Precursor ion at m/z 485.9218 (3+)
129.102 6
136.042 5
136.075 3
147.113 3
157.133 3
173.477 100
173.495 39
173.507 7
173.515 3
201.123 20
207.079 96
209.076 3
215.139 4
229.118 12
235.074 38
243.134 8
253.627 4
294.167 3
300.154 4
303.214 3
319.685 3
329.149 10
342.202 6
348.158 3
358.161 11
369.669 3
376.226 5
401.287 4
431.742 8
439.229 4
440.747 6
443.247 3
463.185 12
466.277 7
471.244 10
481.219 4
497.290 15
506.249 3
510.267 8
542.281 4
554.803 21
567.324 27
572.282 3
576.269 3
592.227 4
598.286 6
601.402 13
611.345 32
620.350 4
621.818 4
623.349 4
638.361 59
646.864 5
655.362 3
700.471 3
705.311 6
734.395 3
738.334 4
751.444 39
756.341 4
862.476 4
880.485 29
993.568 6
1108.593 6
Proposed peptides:
#1 M(+31.99)ALDIEIATYRK	90%
Modifications: dioxidation on M1 | Precursor error: -0.2 ppm | Explained intensity: 68% | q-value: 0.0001 | Precursor neutral mass: 1454.744 Da
Identified fragments: 207.079 -> a2+, 638.361 -> y5+, 751.444 -> y6+, 235.074 -> b2+, 611.345 -> y10++, 880.485 -> y7+, 567.324 -> y4+, 554.803 -> y9++, 201.123 -> int LD-CO, 497.290 -> y8++, 229.118 -> int LD, 463.185 -> b4+, 358.161 -> int DIE, 471.244 -> int LDIE, 243.134 -> int IE, 431.742 -> y7-H2O++, 466.277 -> y3+, 129.102 -> y1-H2O+, 705.311 -> b6+, 993.568 -> y8+, 1108.593 -> y9+, 440.747 -> y7++, 342.202 -> int LDI, 136.042 -> a1+, 376.226 -> y6++, 646.864 -> y11++, 862.476 -> y7-H2O+, 300.154 -> int ALD, 215.139 -> int IE-CO, 620.350 -> y5-H2O+, 576.269 -> b5+, 147.113 -> y1+, 348.158 -> b3+, 136.075 -> imm Y, 319.685 -> y5++, 303.214 -> y2+

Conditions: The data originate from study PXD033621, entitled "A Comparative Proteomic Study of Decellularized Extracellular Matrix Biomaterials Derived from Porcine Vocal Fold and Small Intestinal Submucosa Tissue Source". The sample material stems from Sus scrofa. The study compares the proteomes of decellularized extracellular matrix (dECM) biomaterials from two porcine tissue sources. Native vocal fold tissue, vocal fold dECM, and a commercial small intestinal submucosa dECM were each analysed in six runs. Conditions of this sample: material: small intestinal submucosa; treatment: decellularized (commercial). Digestion protease: trypsin. Recorded on Orbitrap Fusion.